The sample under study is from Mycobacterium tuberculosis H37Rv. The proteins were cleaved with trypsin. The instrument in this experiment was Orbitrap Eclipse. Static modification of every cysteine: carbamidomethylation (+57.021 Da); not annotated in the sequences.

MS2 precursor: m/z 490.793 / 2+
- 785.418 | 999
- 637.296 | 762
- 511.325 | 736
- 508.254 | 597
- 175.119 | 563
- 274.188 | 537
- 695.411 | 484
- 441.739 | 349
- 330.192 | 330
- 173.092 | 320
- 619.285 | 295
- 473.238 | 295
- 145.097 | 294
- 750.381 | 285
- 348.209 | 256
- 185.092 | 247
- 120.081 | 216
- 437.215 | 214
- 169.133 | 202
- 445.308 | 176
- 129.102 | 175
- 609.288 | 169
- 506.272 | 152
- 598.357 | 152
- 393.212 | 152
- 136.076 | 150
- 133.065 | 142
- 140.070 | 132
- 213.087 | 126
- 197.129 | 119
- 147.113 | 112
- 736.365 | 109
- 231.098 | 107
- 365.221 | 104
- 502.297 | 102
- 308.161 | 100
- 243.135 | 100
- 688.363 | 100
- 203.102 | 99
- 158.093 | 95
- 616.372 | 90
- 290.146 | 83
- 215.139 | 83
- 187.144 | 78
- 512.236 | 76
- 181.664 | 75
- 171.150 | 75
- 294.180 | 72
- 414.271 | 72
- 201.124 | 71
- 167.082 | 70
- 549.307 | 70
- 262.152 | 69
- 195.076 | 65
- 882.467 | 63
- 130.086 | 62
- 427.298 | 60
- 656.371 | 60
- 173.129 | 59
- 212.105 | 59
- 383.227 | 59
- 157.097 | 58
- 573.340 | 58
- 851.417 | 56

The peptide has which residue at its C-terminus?
K, that is, lysine.

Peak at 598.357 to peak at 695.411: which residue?
The residue matching the gap of 97.054 is proline (P), residue mass 97.053.

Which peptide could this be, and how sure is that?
{"TALPSPPVAK": 0.99}

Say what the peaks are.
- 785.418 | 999 [?]
- 637.296 | 762 [?]
- 511.325 | 736 [y5]
- 508.254 | 597 [?]
- 175.119 | 563 [?]
- 274.188 | 537 [?]
- 695.411 | 484 [y7]
- 441.739 | 349 [?]
- 330.192 | 330 [?]
- 173.092 | 320 [b2]
- 619.285 | 295 [?]
- 473.238 | 295 [?]
- 145.097 | 294 [a2]
- 750.381 | 285 [?]
- 348.209 | 256 [y7^2]
- 185.092 | 247 [?]
- 120.081 | 216 [?]
- 437.215 | 214 [?]
- 169.133 | 202 [?]
- 445.308 | 176 [?]
- 129.102 | 175 [y1-H2O]
- 609.288 | 169 [?]
- 506.272 | 152 [?]
- 598.357 | 152 [y6]
- 393.212 | 152 [?]
- 136.076 | 150 [?]
- 133.065 | 142 [?]
- 140.070 | 132 [?]
- 213.087 | 126 [?]
- 197.129 | 119 [?]
- 147.113 | 112 [y1]
- 736.365 | 109 [?]
- 231.098 | 107 [?]
- 365.221 | 104 [b4-H2O]
- 502.297 | 102 [?]
- 308.161 | 100 [?]
- 243.135 | 100 [?]
- 688.363 | 100 [?]
- 203.102 | 99 [?]
- 158.093 | 95 [?]
- 616.372 | 90 [?]
- 290.146 | 83 [?]
- 215.139 | 83 [?]
- 187.144 | 78 [?]
- 512.236 | 76 [?]
- 181.664 | 75 [?]
- 171.150 | 75 [?]
- 294.180 | 72 [?]
- 414.271 | 72 [y4]
- 201.124 | 71 [y2-NH3]
- 167.082 | 70 [?]
- 549.307 | 70 [b6-H2O]
- 262.152 | 69 [?]
- 195.076 | 65 [?]
- 882.467 | 63 [?]
- 130.086 | 62 [y1-NH3]
- 427.298 | 60 [?]
- 656.371 | 60 [?]
- 173.129 | 59 [?]
- 212.105 | 59 [?]
- 383.227 | 59 [b4]
- 157.097 | 58 [?]
- 573.340 | 58 [?]
- 851.417 | 56 [?]
Likely co-fragmented peptide: VPPADLDVR, charge 2, m/z 491.27; its peaks: y1 175.119, b2 197.129, y2 274.188, b3 294.180, y4 502.297, y6 688.363, y7 785.418, y8 882.467